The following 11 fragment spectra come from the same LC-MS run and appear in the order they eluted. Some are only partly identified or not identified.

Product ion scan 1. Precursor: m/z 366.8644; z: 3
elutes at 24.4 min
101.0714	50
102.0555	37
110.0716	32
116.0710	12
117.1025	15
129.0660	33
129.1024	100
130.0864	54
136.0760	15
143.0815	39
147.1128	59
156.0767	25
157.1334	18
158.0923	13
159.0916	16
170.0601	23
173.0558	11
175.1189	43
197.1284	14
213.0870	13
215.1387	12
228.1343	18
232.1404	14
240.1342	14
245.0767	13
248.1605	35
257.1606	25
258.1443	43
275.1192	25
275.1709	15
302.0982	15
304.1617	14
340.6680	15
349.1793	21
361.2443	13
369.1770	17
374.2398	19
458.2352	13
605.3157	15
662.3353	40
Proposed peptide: [Gln->pyro-Glu]-QEKENIINK
Estimated confidence: 0.50
Alternatives: none
Fragment ions: 129.1024 is y1-H2O, 147.1128 is y1, 130.0864 is y1-NH3, 101.0714 is Q immonium, 102.0555 is E immonium, 374.2398 is y3, 369.1770 is b3, 213.0870 is a2

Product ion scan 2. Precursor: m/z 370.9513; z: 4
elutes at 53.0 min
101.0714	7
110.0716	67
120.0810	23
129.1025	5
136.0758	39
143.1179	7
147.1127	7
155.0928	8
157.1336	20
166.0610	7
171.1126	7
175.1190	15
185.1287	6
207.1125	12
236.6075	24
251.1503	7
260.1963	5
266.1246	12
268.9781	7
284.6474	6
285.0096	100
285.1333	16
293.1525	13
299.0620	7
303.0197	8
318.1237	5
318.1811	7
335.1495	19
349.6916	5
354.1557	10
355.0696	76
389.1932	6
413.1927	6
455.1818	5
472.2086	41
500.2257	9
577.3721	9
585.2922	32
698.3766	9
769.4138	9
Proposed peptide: SFHQLVALLHC[Carbamidomethyl]R
Estimated confidence: 0.99
Alternatives: none
Precursor mass error: -0.5 ppm
Protein match: Protein tweety homolog 1 (Ttyh1, Q9D3A9)
Species: Mus musculus
Fragment ions: 110.0716 is H immonium, 472.2086 is y3, 585.2922 is y4, 236.6075 is y3^2+, 120.0810 is F immonium, 157.1336 is internal AL-CO, 335.1495 is y2, 285.1333 is internal FH, 175.1190 is y1, 293.1525 is y4^2+, 266.1246 is internal HQ, 207.1125 is a2, 354.1557 is b3-H2O, 769.4138 is y6, 500.2257 is b4, 698.3766 is y5, 143.1179 is internal VA-CO, 251.1503 is internal LH, 101.0714 is Q immonium, 171.1126 is internal VA, 413.1927 is internal FHQ, 185.1287 is internal AL, 455.1818 is y3-NH3, 349.6916 is y5^2+, 318.1237 is y2-NH3

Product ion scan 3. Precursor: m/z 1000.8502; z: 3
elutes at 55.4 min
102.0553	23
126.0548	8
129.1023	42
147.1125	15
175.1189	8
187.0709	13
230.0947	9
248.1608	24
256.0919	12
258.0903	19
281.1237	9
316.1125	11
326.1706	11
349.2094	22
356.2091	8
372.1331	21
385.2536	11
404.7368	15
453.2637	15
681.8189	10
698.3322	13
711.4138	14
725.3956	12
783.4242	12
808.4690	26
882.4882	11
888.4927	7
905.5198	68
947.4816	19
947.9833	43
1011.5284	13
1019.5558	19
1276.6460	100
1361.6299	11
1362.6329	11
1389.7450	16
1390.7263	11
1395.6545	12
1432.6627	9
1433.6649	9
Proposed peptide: ETVKPVEVEEGESVVLPC[Carbamidomethyl]NPPPSAAPLR
Estimated confidence: 0.90
Alternatives: none
Precursor mass error: +0.5 ppm
Fragment ions: 1276.6460 is y12, 905.5198 is y9, 808.4690 is y8, 102.0553 is a1, 372.1331 is internal PC[Carbamidomethyl]N, 258.0903 is internal PC[Carbamidomethyl], 1019.5558 is y10, 1389.7450 is y13, 404.7368 is y8^2+, 453.2637 is y9^2+, 711.4138 is y7, 698.3322 is b13-H2O^2+, 187.0709 is internal EG, 1011.5284 is b9, 783.4242 is b7, 1395.6545 is b13-H2O, 882.4882 is b8, 385.2536 is y3, 326.1706 is internal PVE, 316.1125 is internal EEG, 230.0947 is internal PC[Carbamidomethyl]-CO, 356.2091 is y7^2+, 175.1189 is y1, 888.4927 is y9-NH3

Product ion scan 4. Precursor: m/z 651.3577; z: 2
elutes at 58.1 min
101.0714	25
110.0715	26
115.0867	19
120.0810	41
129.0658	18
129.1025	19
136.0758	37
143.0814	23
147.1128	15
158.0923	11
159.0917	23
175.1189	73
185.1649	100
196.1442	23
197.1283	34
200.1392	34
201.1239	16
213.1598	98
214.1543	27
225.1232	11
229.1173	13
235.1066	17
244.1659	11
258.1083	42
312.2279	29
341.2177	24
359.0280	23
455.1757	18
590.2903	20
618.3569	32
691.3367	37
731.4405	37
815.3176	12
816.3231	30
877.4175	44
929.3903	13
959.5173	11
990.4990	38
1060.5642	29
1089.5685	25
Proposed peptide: QIDDVLSVASVR
Estimated confidence: 0.85
Alternatives: none
Precursor mass error: +1.7 ppm
Fragment ions: 175.1189 is y1, 731.4405 is y7, 618.3569 is y6, 1060.5642 is y10, 214.1543 is a2, 101.0714 is a1, 455.1757 is b4-NH3, 225.1232 is b2-NH3, 158.0923 is y1-NH3

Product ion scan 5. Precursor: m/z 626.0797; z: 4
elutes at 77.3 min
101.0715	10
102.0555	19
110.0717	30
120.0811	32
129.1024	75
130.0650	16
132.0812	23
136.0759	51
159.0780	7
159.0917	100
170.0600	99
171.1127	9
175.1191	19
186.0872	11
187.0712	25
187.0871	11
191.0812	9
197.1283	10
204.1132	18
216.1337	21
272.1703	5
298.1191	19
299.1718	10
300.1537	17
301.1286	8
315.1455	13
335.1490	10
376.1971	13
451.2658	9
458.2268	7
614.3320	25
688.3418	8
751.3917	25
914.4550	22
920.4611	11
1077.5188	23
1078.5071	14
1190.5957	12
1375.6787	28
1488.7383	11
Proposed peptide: WQIGEIASKIGQLYYHYYLR
Estimated confidence: 0.99
Alternatives: none
Precursor mass error: -0.2 ppm
Protein match: Protein SCAI (Scai, Q8C8N2)
Species: Mus musculus
Fragment ions: 159.0917 is W immonium, 136.0759 is Y immonium, 110.0717 is H immonium, 1375.6787 is y10, 614.3320 is y4, 751.3917 is y5, 187.0712 is internal GE, 1077.5188 is y7, 914.4550 is y6, 216.1337 is internal SK, 102.0555 is E immonium, 298.1191 is b2-NH3, 175.1191 is y1, 300.1537 is internal IGE, 376.1971 is y5^2+, 315.1455 is b2, 1190.5957 is y8, 1488.7383 is y11, 186.0872 is internal GQ, 101.0715 is Q immonium, 299.1718 is internal QIG, 451.2658 is y3, 171.1127 is internal IG, 688.3418 is y10^2+, 301.1286 is internal YH, 159.0780 is internal AS

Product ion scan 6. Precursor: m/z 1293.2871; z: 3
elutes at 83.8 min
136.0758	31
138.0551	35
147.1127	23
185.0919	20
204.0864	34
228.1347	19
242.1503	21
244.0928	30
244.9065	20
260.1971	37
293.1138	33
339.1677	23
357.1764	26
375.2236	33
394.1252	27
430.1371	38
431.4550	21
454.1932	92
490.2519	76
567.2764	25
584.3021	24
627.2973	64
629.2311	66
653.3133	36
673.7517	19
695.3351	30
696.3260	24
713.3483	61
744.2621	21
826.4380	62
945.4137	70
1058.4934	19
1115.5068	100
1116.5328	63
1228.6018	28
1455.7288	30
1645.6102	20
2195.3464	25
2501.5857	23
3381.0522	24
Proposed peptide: QVQDLELPSVEVDPC[Carbamidomethyl]GDAQAAAEGAVLGLYEYDDLK
Estimated confidence: 0.90
Alternatives: none
Precursor mass error: +3.7 ppm
Protein match: Cytosol aminopeptidase (Lap3, Q9CPY7)
Species: Mus musculus
Fragment ions: 1115.5068 is y9, 454.1932 is b4-NH3, 490.2519 is y4, 945.4137 is y7, 629.2311 is internal PC[Carbamidomethyl]GDAQ, 627.2973 is internal PSVEVD, 826.4380 is b7, 713.3483 is b6, 430.1371 is internal DPC[Carbamidomethyl]G, 260.1971 is y2, 653.3133 is y5, 375.2236 is y3, 293.1138 is internal YE, 136.0758 is Y immonium, 1455.7288 is y13, 244.0928 is internal QD, 695.3351 is b6-H2O, 1228.6018 is y10, 394.1252 is internal YDD, 357.1764 is internal QDL, 567.2764 is b5-NH3, 584.3021 is b5, 696.3260 is b6-NH3, 147.1127 is y1, 339.1677 is b3-NH3, 185.0919 is internal PS, 1058.4934 is y8, 228.1347 is b2

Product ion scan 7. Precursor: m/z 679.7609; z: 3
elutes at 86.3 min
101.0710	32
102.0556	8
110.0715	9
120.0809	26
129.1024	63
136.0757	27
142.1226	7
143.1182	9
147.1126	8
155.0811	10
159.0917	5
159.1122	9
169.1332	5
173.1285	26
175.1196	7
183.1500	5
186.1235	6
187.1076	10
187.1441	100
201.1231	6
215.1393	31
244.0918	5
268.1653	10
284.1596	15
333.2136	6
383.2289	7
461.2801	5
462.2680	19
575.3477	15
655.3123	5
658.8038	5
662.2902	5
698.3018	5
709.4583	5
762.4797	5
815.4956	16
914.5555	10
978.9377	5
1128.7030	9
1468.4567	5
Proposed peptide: TISVIPGLKTIVGALIQSVK
Estimated confidence: 0.90
Alternatives: none
Precursor mass error: -0.0 ppm
Fragment ions: 187.1441 is a2, 129.1024 is y1-H2O, 101.0710 is Q immonium, 215.1393 is b2, 815.4956 is y8, 284.1596 is b3-H2O, 268.1653 is internal IPG, 914.5555 is y9, 1128.7030 is y11, 147.1126 is y1, 383.2289 is b4-H2O, 333.2136 is y3, 762.4797 is y15^2+, 461.2801 is y4

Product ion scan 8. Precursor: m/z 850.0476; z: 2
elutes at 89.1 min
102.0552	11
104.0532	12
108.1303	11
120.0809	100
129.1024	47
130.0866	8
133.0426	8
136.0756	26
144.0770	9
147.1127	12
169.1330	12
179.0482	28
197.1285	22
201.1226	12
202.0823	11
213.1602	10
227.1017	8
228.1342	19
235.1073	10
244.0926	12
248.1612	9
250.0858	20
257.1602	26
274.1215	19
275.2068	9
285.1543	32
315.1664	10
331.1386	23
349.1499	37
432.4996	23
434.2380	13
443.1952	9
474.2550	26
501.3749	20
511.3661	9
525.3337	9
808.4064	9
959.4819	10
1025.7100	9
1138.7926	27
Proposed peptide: FSNLVLQALLVLLKK
Estimated confidence: 0.99
Alternatives: none
Precursor mass error: -0.1 ppm
Protein match: Vesicle-fusing ATPase (Nsf, P46460)
Species: Mus musculus
Fragment ions: 120.0809 is F immonium, 129.1024 is y1-H2O, 349.1499 is b3, 1138.7926 is y10, 331.1386 is b3-H2O, 501.3749 is y4, 147.1127 is y1, 235.1073 is b2, 315.1664 is internal SNL, 1025.7100 is y9, 275.2068 is y2, 130.0866 is y1-NH3

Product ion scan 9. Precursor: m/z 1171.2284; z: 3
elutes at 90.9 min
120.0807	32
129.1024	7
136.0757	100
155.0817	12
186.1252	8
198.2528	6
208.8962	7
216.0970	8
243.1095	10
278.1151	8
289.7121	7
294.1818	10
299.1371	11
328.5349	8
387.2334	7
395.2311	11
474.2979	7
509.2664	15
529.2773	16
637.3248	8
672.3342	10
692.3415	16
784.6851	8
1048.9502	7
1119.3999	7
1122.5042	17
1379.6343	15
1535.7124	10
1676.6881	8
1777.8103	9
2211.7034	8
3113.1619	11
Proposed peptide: VSYYNQATPGFLNYVTTNVSGLSSEFYNTFK
Estimated confidence: 0.60
Alternatives: none
Fragment ions: 136.0757 is Y immonium, 120.0807 is F immonium, 1122.5042 is y9, 692.3415 is internal PGFLNY, 529.2773 is internal PGFLN, 509.2664 is y4, 1379.6343 is y12, 155.0817 is internal PG, 395.2311 is y3, 243.1095 is internal NQ, 672.3342 is y5, 294.1818 is y2, 1777.8103 is y16-NH3, 216.0970 is internal TN, 278.1151 is internal YN, 129.1024 is y1-H2O

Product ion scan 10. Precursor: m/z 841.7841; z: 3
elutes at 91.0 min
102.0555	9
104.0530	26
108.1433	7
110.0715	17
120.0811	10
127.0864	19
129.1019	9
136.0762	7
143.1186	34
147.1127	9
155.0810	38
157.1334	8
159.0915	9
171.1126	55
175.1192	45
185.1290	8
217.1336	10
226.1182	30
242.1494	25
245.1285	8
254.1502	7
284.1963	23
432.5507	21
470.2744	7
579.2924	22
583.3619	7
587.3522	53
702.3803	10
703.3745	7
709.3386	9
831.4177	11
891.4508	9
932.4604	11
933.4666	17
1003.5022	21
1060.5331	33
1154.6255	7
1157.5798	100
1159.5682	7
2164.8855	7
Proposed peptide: GLLWLLEEEALVPGATEDALLDR
Estimated confidence: 0.99
Alternatives: none
Precursor mass error: +1.4 ppm
Protein match: Unconventional myosin-XVIIIa (Myo18a, Q9JMH9)
Species: Mus musculus
Fragment ions: 1157.5798 is y11, 171.1126 is b2, 587.3522 is y5, 175.1192 is y1, 155.0810 is internal PG, 143.1186 is a2, 1060.5331 is y10, 226.1182 is internal PGA, 284.1963 is b3, 579.2924 is y11^2+, 1003.5022 is y9, 127.0864 is internal PG-CO, 831.4177 is y7, 932.4604 is y8, 702.3803 is y6, 102.0555 is E immonium, 159.0915 is W immonium, 157.1334 is internal AL-CO, 185.1290 is internal AL, 1154.6255 is b10, 583.3619 is b5, 254.1502 is internal VPG, 470.2744 is b4

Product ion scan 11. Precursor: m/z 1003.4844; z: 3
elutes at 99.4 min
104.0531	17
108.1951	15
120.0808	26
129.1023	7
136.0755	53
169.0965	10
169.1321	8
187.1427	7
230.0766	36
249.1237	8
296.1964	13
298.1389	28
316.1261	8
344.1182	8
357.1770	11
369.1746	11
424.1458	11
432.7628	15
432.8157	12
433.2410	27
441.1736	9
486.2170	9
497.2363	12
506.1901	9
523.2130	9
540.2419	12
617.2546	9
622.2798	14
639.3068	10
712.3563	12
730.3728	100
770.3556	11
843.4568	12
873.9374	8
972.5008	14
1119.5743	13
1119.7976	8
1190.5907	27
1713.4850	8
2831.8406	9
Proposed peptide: DNNPVVMLENELMYGVAFELPAEAQSK
Estimated confidence: 0.90
Alternatives: none
Precursor mass error: +0.2 ppm
Protein match: Pyruvate dehydrogenase E1 component subunit beta, mitochondrial (Pdhb, Q9D051)
Species: Mus musculus
Fragment ions: 730.3728 is y7, 136.0755 is Y immonium, 230.0766 is b2, 298.1389 is internal PAE, 433.2410 is y4, 1190.5907 is y11, 120.0808 is F immonium, 104.0531 is M immonium, 972.5008 is y9, 622.2798 is b6-NH3, 1119.5743 is y10, 296.1964 is internal PVV, 712.3563 is y7-H2O, 843.4568 is y8, 497.2363 is internal PAEAQ, 540.2419 is b5, 770.3556 is b7, 369.1746 is internal PAEA, 424.1458 is b4-NH3, 357.1770 is y7-NH3^2+, 639.3068 is b6, 169.0965 is internal PA, 486.2170 is internal LENE, 441.1736 is b4, 523.2130 is b5-NH3, 316.1261 is a3, 344.1182 is b3, 129.1023 is y1-H2O

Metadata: Species: Mus musculus. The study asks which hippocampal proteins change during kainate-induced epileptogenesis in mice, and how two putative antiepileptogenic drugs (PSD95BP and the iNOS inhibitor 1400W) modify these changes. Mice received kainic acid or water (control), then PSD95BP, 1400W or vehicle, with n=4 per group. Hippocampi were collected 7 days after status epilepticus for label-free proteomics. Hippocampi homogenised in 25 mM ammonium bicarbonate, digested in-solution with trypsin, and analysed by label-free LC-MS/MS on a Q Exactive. Conditions of this sample: strain: C57BL/6J; material: hippocampus; time: 7 days after status epilepticus induction. Protease: trypsin. The peptides were measured on Q Exactive.